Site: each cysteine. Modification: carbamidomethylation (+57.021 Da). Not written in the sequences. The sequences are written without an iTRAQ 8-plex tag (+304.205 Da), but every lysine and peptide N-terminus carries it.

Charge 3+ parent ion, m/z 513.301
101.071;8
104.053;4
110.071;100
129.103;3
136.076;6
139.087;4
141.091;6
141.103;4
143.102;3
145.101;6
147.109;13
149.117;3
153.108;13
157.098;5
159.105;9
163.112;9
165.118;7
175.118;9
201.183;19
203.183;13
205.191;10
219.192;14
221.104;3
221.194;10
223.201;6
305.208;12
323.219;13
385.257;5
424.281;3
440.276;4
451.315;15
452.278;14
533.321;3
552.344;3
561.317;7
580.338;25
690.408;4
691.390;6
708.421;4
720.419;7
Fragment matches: {"imm(H)": 110.071, "b2": 580.338, "y1": 451.315, "b1": 452.278, "imm(Q)": 101.071, "y3-17": 691.390, "y3-18": 690.408, "y3": 708.421, "a1": 424.281, "a2": 552.344}
Best candidate: FQHLQEK
ID confidence: moderate, 80%
Close rivals: other (very low, 20%)

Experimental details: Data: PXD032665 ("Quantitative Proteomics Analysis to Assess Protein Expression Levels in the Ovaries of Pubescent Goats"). The biological material was derived from Capra hircus. Proteins were cut into peptides with trypsin. The data come from Q Exactive HF.